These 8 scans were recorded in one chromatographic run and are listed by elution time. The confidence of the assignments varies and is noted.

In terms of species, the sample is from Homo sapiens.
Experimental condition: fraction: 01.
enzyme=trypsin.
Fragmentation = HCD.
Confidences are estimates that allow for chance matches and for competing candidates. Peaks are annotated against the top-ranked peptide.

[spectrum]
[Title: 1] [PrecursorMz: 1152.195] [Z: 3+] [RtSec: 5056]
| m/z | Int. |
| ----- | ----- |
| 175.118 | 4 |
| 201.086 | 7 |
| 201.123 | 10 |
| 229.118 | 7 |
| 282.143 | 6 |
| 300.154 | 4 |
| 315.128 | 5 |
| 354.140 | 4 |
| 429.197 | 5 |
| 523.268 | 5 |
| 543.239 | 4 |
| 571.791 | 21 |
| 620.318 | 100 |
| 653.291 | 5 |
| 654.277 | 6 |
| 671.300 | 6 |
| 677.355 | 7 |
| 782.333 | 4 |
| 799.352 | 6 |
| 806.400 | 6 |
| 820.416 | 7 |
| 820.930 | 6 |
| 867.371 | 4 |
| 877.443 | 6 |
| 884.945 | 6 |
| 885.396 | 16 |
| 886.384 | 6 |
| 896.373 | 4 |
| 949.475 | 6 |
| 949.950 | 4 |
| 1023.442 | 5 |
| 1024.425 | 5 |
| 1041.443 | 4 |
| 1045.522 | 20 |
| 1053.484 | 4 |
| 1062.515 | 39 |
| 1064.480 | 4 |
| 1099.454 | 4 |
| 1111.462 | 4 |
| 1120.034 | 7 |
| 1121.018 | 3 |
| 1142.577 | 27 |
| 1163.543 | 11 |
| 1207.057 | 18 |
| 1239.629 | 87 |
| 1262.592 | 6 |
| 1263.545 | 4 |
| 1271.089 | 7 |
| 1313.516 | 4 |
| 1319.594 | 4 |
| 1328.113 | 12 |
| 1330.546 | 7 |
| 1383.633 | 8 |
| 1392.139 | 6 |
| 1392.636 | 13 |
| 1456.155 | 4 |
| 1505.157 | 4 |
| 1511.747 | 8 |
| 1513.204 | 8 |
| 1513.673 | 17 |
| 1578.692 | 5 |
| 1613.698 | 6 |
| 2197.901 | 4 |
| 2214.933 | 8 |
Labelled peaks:
175.118: y1 +R
677.355: y6
806.400: y7 +E
877.443: y8 +A
1045.522: y10 +PA
523.268: y10++
1142.577: y11 +P
571.791: y11++
1239.629: y12 +P
620.318: y12++
1511.747: y15 +GSQ
820.416: y16++ +K
884.945: y17++ +E
949.475: y18++ +E
1062.515: y20++ +PE
1120.034: y21++ +D
1163.543: y22++ +S
1207.057: y23++ +S
1271.089: y24++ +Q
1328.113: y25++ +N
1392.139: y26++ +Q
1456.155: y27++ +Q
1513.204: y28++ +N
229.118: b2 +EV
300.154: b3 +A
429.197: b4 +E
543.239: b5 +N
671.300: b6 +Q
799.352: b7 +Q
1041.443: b9 +NQ
1330.546: b12 +SSD
2214.933: b20
1262.592: y24-NH3++
1319.594: y25-NH3++
1383.633: y26-NH3++
282.143: b3-H2O
653.291: b6-H2O
654.277: b6-NH3
782.333: b7-NH3
896.373: b8-NH3
1023.442: b9-H2O
1024.425: b9-NH3
1111.462: b10-NH3
1313.516: b12-NH3
2197.901: b20-NH3
1099.454: b20-NH3++
201.123: a2
201.086: int(AE)
315.128: int(AEN)
1392.636: y26++ M+1
Plausible peptides:
1. EVAENQQNQSSDPEEEKGSQPPPAAESQSSLR picked at isotope +1 [90%]
Taxon: Homo sapiens
Neutral mass: 3453.563 Da (M+1 peak)

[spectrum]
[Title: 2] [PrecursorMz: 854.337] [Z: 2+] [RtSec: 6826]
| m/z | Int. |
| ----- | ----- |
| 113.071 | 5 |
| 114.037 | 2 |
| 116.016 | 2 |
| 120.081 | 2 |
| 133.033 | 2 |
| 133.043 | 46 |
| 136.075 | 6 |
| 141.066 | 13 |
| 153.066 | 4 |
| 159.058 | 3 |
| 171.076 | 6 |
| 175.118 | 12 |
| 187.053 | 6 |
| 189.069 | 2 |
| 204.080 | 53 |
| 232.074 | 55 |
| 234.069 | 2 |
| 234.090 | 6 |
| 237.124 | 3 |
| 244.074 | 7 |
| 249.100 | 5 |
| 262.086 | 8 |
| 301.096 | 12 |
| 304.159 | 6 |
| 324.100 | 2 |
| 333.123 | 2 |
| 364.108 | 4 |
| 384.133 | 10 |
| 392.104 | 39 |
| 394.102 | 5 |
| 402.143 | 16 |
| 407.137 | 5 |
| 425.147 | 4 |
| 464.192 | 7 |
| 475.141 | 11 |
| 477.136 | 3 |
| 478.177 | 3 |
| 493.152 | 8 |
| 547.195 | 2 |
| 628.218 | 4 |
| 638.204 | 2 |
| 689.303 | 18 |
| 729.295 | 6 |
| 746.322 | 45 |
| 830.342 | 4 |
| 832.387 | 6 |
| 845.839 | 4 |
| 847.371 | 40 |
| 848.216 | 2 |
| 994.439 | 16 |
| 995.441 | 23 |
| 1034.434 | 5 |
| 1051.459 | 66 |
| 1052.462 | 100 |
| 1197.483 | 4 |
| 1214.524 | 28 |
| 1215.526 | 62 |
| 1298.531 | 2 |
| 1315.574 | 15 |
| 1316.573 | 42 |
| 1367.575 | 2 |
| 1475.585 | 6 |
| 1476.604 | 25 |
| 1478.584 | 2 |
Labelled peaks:
175.118: y1 +R
304.159: y2 +E
464.192: y3 +C(cam)
689.303: y5 +PQ
746.322: y6 +G
847.371: y7 +T
994.439: y8 +F
1051.459: y9 +G
1214.524: y10 +Y
1315.574: y11 +T
232.074: b2 +C(cam)A
392.104: b3 +C(cam)
493.152: b4 +T
729.295: y6-NH3
830.342: y7-NH3
1034.434: y9-NH3
475.141: b4-H2O
638.204: b5-H2O
133.043: a1
204.080: a2
364.108: a3
234.090: int(C(cam)T-CO)
244.074: int(C(cam)T-H2O)
262.086: int(C(cam)T)
333.123: int(AC(cam)T)
407.137: int(C(cam)TY-H2O)
425.147: int(C(cam)TY)
120.081: Imm-F
136.075: Imm-Y
995.441: y8 M+1
1052.462: y9 M+1
1215.526: y10 M+1
1316.573: y11 M+1
Plausible peptides:
1. C(cam)AC(cam)TYGFTGPQC(cam)ER picked at isotope +1 [90%]
Taxon: Homo sapiens
Neutral mass: 1706.659 Da (M+1 peak)

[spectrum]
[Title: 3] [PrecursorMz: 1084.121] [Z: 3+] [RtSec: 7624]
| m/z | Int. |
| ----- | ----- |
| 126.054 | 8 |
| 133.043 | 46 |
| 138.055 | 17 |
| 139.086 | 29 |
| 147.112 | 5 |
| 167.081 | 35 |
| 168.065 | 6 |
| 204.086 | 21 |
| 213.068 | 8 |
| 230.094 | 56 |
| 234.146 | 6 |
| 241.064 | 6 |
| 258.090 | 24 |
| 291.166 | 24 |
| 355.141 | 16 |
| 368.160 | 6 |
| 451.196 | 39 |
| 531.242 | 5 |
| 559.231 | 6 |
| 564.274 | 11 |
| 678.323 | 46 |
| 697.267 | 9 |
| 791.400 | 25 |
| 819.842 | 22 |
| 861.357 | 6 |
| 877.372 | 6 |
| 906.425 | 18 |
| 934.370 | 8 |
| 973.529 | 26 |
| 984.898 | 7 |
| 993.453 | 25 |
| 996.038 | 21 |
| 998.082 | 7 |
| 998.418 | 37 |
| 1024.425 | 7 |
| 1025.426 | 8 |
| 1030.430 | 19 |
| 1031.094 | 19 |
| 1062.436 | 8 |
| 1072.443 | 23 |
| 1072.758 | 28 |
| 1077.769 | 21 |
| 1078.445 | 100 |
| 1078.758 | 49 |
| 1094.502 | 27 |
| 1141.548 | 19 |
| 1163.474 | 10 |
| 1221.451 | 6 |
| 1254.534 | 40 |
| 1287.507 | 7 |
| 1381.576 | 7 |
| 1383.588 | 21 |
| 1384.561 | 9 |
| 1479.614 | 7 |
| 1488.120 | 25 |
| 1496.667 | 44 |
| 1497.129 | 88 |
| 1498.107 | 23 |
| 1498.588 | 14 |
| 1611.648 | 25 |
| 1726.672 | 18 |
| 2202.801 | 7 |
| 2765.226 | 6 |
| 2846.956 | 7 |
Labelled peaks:
147.112: y1 +K
234.146: y2 +S
291.166: y3 +G
451.196: y4 +C(cam)
564.274: y5 +L
678.323: y6 +N
791.400: y7 +I
906.425: y8 +D
993.453: y9 +S
1094.502: y10 +T
1254.534: y11 +C(cam)
1383.588: y12 +E
1611.648: y14 +NN
1726.672: y15 +D
998.082: y26+++
258.090: b2 +C(cam)P
355.141: b3 +P
559.231: b5 +GF
819.842: b14++
998.418: b17++ +NNE
1479.614: y13-H2O
1488.120: y26-NH3++
697.267: b12-NH3++
1163.474: b20-H2O++
1221.451: b21-NH3++
133.043: a1
230.094: a2
1077.769: p-H2O+++
Plausible peptides:
1. C(cam)PPGFTQHHTSC(cam)IDNNEC(cam)TSDINLC(cam)GSK picked at isotope +1 [85%]
2. anything else [15%]
Taxon: Homo sapiens
Neutral mass: 3249.341 Da (M+1 peak)

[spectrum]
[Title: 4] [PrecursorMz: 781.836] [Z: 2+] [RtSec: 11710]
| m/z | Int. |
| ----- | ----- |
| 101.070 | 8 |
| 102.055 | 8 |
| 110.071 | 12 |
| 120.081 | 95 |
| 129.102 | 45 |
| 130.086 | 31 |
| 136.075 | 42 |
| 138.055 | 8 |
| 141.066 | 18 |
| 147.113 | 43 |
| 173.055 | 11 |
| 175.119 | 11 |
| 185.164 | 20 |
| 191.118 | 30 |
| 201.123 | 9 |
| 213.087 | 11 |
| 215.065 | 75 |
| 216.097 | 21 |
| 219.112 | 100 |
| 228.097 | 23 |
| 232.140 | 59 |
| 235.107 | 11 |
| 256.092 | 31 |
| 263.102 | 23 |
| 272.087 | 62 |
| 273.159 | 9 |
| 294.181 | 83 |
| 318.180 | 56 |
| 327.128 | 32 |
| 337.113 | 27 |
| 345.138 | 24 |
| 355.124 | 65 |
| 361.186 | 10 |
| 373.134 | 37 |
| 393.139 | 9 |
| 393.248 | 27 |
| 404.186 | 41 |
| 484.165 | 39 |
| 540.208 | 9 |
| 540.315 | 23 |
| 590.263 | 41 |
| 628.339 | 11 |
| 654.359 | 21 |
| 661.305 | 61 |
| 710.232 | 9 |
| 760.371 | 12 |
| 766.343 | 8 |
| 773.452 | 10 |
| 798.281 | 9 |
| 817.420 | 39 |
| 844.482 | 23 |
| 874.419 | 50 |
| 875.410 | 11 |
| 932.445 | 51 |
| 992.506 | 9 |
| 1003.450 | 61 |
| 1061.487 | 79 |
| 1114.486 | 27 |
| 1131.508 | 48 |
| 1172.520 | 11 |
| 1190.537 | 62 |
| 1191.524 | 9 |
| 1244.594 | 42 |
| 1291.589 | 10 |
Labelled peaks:
147.113: y1 +K
294.181: y2 +F
393.248: y3 +V
540.315: y4 +F
654.359: y5 +N
817.420: y6 +Y
932.445: y7 +D
1061.487: y8 +E
1190.537: y9 +E
1291.589: y10 +T
129.102: y1-H2O
130.086: y1-NH3
1172.520: y9-H2O
361.186: int(NFV)
393.139: int(DYN)
540.208: int(DYNF)
102.055: Imm-E
120.081: Imm-F
136.075: Imm-Y
Plausible peptides:
1. (carb)-GNGTEEDYNFVFK [90%]
Taxon: Homo sapiens
Neutral mass: 1561.657 Da

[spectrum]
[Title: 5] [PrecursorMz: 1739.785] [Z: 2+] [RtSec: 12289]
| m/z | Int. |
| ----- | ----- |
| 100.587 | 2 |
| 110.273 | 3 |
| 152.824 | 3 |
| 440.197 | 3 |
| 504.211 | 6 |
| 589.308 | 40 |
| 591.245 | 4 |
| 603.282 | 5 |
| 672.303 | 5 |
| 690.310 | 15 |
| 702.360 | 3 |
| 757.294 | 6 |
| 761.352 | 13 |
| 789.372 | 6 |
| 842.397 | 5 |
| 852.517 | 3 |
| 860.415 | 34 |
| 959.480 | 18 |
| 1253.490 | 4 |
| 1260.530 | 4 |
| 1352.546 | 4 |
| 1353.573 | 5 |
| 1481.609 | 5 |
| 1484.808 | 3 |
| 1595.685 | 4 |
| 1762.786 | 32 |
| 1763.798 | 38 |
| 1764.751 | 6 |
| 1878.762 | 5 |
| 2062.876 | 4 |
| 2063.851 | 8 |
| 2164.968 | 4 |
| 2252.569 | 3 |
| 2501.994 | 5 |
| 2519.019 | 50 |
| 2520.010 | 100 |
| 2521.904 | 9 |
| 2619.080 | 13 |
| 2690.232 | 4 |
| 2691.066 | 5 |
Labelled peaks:
589.308: y5
1253.490: y10
1352.546: y11 +V
1481.609: y12 +E
1762.786: y15 +PAL
2062.876: y18 +GQD
2519.019: y22
690.310: b7
789.372: b8 +V
860.415: b9 +A
959.480: b10 +V
2501.994: y22-NH3
672.303: b7-H2O
842.397: b9-H2O
1763.798: y15 M+1
2520.010: y22 M+1
Plausible peptides:
1. VSGISMDVAVPEETGQDPALEVEQC(cam)SC(cam)PPGYR picked at isotope +1 [85%]
2. VSGISMDVAVPEETGQ(deam)DPALEVEQC(cam)SC(cam)PPGYR [5%]
A deamidated peptide is hard to tell from a heavier isotope of the unmodified one.
Taxon: Homo sapiens
Neutral mass: 3477.555 Da (M+1 peak)

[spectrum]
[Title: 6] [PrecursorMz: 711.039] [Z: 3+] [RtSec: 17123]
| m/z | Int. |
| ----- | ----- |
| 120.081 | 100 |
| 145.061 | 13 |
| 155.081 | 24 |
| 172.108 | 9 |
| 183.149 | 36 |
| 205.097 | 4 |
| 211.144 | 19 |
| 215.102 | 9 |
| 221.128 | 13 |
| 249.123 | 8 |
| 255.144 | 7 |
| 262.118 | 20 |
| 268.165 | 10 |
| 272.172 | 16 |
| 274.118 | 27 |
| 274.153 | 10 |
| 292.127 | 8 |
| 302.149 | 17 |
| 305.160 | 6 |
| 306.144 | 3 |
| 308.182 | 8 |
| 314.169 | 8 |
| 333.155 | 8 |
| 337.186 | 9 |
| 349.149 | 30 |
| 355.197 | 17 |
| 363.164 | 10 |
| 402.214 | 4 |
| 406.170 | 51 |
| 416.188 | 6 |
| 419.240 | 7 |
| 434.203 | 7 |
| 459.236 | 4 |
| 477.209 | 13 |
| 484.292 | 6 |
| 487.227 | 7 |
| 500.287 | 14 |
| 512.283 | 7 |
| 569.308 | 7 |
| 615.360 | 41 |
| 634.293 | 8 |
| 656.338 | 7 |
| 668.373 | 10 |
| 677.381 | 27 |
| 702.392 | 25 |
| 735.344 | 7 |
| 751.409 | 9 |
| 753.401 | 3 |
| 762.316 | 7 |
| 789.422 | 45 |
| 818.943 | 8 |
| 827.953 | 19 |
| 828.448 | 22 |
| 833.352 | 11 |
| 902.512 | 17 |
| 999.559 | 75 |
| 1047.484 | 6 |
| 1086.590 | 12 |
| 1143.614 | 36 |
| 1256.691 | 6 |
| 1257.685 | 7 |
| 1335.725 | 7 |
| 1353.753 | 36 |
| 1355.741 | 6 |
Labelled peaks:
272.172: y2 +PR
419.240: y3 +F
615.360: y5 +PV
308.182: y5++
702.392: y6 +S
789.422: y7 +S
902.512: y8 +L
999.559: y9 +P
500.287: y9++
1086.590: y10 +S
1143.614: y11 +G
1256.691: y12 +L
1353.753: y13 +P
677.381: y13++
827.953: y16++ +PGF
145.061: b1 +(carb)-T
292.127: b2 +F
349.149: b3 +G
406.170: b4 +G
477.209: b5 +A
255.144: y2-NH3
402.214: y3-NH3
1335.725: y13-H2O
668.373: y13-H2O++
818.943: y16-H2O++
274.118: b2-H2O
155.081: int(PG)
183.149: int(PL-CO)
205.097: int(FG)
211.144: int(PL)
262.118: int(FGG)
268.165: int(PLG)
302.149: int(PGF)
333.155: int(FGGA)
355.197: int(PLGS)
512.283: int(PGFPL)
569.308: int(PGFPLG)
120.081: Imm-F
828.448: y16++ M+1
1257.685: y12 M+1
Plausible peptides:
1. (carb)-TFGGAPGFPLGSPLSSPVFPR [99%]
Taxon: Homo sapiens
Neutral mass: 2130.095 Da

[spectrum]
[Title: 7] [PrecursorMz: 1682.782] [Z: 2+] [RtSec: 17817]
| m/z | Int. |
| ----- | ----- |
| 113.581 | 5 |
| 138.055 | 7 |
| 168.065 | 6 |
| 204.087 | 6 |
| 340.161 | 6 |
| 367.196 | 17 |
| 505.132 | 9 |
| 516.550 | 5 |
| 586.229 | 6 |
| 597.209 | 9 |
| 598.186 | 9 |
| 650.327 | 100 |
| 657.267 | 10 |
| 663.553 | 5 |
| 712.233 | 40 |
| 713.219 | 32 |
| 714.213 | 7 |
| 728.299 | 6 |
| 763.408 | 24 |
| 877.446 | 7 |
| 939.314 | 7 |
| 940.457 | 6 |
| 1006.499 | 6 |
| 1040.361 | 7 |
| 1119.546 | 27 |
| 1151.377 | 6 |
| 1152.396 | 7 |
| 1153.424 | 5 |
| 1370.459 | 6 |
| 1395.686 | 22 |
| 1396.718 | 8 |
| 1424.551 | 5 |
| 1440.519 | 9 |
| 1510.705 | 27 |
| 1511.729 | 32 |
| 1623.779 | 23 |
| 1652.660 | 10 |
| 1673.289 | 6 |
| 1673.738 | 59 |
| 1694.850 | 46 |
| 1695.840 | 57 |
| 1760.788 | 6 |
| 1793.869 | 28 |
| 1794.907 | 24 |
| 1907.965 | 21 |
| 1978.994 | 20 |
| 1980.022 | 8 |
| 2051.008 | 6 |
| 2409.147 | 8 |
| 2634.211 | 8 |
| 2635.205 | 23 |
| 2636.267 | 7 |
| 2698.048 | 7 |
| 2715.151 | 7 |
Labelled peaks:
367.196: y3 +GYK
650.327: y5 +PW
763.408: y6 +L
877.446: y7 +N
1119.546: y9 +NQ
1395.686: y11 +YI
1510.705: y12 +D
1623.779: y13 +I
1694.850: y14 +A
340.161: b3 +QPN
597.209: b5-H2O
598.186: b5-NH3
712.233: b6-H2O
713.219: b6-NH3
939.314: b8-NH3
1040.361: b9-NH3
1440.519: b13-NH3
1652.660: b15-NH3
1673.289: p-H2O++
1673.738: p-NH3++
505.132: int(NC(cam)DD)
586.229: int(PETEE)
657.267: int(PETEEA)
1695.840: y14 M+1
Plausible peptides:
1. QPNC(cam)DDPETEEAALVAIDYINQNLPWGYK picked at isotope +1 [90%]
Taxon: Homo sapiens
Neutral mass: 3363.549 Da (M+1 peak)

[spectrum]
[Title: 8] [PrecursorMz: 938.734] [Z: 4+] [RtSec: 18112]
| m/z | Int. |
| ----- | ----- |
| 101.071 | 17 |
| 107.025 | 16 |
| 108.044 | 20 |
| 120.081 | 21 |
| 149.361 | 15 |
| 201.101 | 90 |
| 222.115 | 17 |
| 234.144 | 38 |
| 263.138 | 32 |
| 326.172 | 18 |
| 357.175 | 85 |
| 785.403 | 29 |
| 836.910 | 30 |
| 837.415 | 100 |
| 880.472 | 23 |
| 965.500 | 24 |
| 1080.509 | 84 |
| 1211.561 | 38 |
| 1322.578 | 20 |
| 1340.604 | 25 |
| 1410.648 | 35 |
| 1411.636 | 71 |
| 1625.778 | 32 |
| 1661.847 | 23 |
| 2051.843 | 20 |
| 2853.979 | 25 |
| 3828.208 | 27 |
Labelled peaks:
234.144: y2 +SK
965.500: y8
1080.509: y9 +D
1211.561: y10 +M
1410.648: y12 +AQ
357.175: b3 +LDQ
785.403: b7
1322.578: y11-NH3
880.472: b8-H2O
101.071: Imm-Q
120.081: Imm-F
Plausible peptides:
1. LDQIESVITATSANTQLVLETLAQMDDLQDFLSK picked at isotope +1 [45%]
2. LDQIESVITATSANTQLVLETLAQ(deam)MDDLQDFLSK [10%]
3. anything else [45%]
A deamidated peptide is hard to tell from a heavier isotope of the unmodified one.
Neutral mass: 3750.907 Da (M+1 peak)